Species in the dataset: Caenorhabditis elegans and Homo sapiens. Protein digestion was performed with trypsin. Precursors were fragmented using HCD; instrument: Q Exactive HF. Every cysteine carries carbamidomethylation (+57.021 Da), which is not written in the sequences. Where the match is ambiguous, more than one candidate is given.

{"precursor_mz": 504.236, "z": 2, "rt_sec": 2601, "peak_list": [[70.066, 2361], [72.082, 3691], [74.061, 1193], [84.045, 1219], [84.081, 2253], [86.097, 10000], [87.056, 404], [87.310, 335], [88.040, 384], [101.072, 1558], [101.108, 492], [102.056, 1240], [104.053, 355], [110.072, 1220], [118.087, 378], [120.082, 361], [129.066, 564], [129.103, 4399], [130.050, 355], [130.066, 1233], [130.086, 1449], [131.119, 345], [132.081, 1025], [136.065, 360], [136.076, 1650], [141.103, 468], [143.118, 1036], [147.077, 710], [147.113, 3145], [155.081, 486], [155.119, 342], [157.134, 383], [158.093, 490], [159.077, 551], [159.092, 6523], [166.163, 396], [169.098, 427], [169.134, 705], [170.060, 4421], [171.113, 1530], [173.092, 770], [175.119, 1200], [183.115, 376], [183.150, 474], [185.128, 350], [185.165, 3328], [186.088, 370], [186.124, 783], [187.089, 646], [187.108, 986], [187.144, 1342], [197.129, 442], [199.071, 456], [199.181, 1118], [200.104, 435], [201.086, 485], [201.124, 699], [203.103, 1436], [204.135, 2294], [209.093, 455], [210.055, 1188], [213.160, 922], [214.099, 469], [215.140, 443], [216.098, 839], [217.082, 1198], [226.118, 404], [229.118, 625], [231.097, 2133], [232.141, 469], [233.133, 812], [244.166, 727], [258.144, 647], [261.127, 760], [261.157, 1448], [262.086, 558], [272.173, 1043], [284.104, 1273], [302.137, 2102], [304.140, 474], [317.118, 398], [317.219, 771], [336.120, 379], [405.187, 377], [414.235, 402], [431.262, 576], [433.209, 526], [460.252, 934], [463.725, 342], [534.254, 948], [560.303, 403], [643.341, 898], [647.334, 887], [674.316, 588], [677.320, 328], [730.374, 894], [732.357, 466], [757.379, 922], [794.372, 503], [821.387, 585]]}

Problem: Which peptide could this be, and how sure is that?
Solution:
* WNM[+15.9949]ENLGK [99%]

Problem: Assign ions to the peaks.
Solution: 84.045 = immonium E-18 | 84.081 = immonium K-17 | 86.097 = immonium L/I | 87.056 = immonium N | 101.108 = immonium K | 102.056 = immonium E | 104.053 = immonium M | 129.103 = y1-18 | 130.086 = y1-17 | 147.113 = y1 | 159.092 = immonium W | 186.124 = y2-18 | 187.108 = y2-17 | 204.135 = y2 | 284.104 = b2-17 | 317.219 = y3 | 414.235 = y4-17 | 431.262 = y4 | 560.303 = y5 | 643.341 = y6-64 | 821.387 = y7